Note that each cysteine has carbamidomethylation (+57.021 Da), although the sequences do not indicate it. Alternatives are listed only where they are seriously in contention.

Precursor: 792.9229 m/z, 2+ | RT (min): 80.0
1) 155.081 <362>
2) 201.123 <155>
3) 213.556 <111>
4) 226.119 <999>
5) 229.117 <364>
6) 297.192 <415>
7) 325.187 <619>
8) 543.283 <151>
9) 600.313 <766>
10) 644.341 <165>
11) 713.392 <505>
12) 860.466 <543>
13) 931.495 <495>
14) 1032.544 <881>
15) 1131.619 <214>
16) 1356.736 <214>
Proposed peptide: VEPGAVTAFLGPNGAGK
Match confidence: 99%
Could also be: none close
Modifications: none; Mass error: +0.3 ppm; Matched intensity: 90%; Bonds covered: 8 of 16; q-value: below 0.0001; Order not shown by the fragments: V1-E2, P3-A5, P12-K17
Explained peaks:
155.081: internal-PG
201.123: a2+
226.119: internal-PGA
229.117: b2+
325.187: internal-PGAV
543.283: y6+
600.313: y7+
713.392: y8+
860.466: y9+
931.495: y10+
1032.544: y11+
1131.619: y12+
1356.736: y15+

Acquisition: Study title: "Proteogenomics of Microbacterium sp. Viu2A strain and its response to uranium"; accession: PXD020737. The material is from Microbacterium sp. Experimental condition: strain: Viu2A. Protease: trypsin. Which instrument? Q Exactive HF.